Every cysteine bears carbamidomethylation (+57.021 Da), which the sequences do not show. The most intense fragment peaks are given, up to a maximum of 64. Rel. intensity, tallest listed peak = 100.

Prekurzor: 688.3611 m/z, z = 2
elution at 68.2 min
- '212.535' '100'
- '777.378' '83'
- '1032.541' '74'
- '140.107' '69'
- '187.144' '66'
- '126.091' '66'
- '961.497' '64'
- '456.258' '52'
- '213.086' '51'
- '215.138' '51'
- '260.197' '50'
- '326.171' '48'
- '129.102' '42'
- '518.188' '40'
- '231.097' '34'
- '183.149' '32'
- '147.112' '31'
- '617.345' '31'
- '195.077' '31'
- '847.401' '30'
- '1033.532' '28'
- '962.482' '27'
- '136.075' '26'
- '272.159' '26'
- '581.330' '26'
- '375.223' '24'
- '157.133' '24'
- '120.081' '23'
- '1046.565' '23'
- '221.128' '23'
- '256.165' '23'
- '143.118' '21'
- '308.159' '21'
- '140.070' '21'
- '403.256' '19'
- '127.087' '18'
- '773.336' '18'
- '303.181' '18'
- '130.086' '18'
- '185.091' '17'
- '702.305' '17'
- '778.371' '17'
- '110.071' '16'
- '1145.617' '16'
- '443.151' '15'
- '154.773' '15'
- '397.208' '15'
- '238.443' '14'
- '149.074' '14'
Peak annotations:
147.112 y1 +K
260.197 y2 +L
375.223 y3 +D
617.345 y5 +IE
777.378 y6 +C
961.497 y7 +K[Propionyl]
1032.541 y8 +A
1145.617 y9 +I
231.097 b2 +ET
129.102 y1-H2O
130.086 y1-NH3
213.086 b2-H2O
326.171 b3-H2O
397.208 b4-H2O
581.330 b5-H2O
518.188 int. CIED
Rank 1: ETIAK[Propionyl]CIEDLK
Certainty: 90%
Molecular formula: C59H102N14O21S | Monoisotopic mass: 1374.7065 Da | Error: +0.9 ppm | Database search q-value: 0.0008 | From protein: ATP synthase peripheral stalk subunit b, mitochondrial (Atp5pb, Q9CQQ7) | Location: 234-244 | Neutral mass: 1374.708 Da

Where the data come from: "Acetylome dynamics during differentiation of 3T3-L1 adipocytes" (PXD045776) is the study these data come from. Source organism: Mus musculus. Sample details: strain: 3T3-L1; material: differentiating adipocyte cells; extract: acetyl-lysine peptide immunoaffinity enrichment. Proteolysis: trypsin. Instrument used: Q Exactive HF.